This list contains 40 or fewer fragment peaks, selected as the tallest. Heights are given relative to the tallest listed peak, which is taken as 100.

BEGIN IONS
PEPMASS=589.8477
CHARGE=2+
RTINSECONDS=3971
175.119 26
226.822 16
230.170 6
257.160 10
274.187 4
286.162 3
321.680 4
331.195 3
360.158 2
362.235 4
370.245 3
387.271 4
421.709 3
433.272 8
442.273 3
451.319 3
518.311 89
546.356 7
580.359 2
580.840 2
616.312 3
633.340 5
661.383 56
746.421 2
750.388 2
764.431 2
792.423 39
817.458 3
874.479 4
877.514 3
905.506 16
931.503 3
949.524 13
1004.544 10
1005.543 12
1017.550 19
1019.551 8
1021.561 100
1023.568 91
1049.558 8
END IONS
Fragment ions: 175.119 = y1 +R, 274.187 = y2 +V, 387.271 = y3 +I, 518.311 = y4 +M, 633.340 = y5 +D, 746.421 = y6 +I, 817.458 = y7 +A, 362.235 = b1 +[+304.2071]-G, 433.272 = b2 +A, 546.356 = b3 +I, 661.383 = b4 +D, 792.423 = b5 +M, 905.506 = b6 +I, 257.160 = y2-NH3, 370.245 = y3-NH3, 616.312 = y5-NH3, 764.431 = a5, 877.514 = a6, 580.840 = parent-H2O++, 360.158 = int. IDM
Top candidate: [+304.2071]-GAIDMIVR - high, 99%
PTMs: a TMTpro tag on the N-terminus; Error: -0.4 ppm; Intensity explained: 48%; Order not shown by the fragments: none

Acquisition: The protease used was trypsin. Analysis was carried out on Orbitrap Fusion Lumos.